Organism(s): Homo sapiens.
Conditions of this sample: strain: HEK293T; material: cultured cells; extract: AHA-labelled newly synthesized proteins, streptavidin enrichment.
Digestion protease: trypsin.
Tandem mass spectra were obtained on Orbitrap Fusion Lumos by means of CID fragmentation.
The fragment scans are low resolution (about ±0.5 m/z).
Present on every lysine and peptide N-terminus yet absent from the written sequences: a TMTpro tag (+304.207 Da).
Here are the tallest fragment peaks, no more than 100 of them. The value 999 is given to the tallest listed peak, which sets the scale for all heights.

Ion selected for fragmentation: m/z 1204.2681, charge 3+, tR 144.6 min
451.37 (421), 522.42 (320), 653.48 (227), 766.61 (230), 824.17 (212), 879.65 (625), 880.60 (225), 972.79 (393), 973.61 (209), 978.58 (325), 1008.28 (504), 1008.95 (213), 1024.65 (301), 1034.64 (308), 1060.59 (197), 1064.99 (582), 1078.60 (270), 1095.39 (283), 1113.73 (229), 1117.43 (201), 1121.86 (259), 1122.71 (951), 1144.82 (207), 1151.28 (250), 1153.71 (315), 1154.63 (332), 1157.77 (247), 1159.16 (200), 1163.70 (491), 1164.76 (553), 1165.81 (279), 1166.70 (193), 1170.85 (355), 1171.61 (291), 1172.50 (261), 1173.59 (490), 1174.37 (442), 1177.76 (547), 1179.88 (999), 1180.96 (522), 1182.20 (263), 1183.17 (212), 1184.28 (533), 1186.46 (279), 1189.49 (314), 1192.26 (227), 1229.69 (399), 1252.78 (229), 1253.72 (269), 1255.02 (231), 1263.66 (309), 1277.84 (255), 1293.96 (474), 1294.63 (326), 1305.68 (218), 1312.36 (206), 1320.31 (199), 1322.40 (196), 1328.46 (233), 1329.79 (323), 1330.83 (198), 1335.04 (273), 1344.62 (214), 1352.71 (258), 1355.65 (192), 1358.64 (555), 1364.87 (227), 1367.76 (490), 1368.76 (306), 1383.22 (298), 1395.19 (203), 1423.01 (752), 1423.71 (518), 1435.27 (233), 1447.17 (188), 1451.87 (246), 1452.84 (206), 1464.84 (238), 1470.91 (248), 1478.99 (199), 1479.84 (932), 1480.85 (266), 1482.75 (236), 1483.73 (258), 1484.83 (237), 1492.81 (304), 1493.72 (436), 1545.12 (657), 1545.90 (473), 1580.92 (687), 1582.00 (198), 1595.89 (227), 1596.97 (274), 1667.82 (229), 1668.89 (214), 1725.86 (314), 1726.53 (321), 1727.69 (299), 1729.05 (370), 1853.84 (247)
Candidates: {"TEWEALELTDHQ[Deamidated]WALDDVEEELMAK": 0.70}
Neutral mass: 3609.782 Da
Peak assignments: y1 = 451.37; y2 = 522.42; y3 = 653.48; y4 = 766.61; b14++ = 1008.95; y6 = 1024.65; b6 = 1034.64; b15++ = 1064.99; b16-H2O++ = 1113.73; y16++ = 1117.43; b16++ = 1122.71; y7 = 1153.71; b7 = 1163.70; b18++ = 1229.69; y8 = 1252.78; b19++ = 1293.96; b20++ = 1358.64; y9 = 1367.76; y9 isotope = 1368.76; b21++ = 1423.01; y10-H2O or a10 = 1464.84; b22-H2O++ = 1470.91; b22++ = 1479.84; y10 = 1482.75; y10 isotope = 1483.73; b10 = 1492.81; b23++ = 1545.12; b24++ = 1580.92; y11 = 1595.89; y11 isotope = 1596.97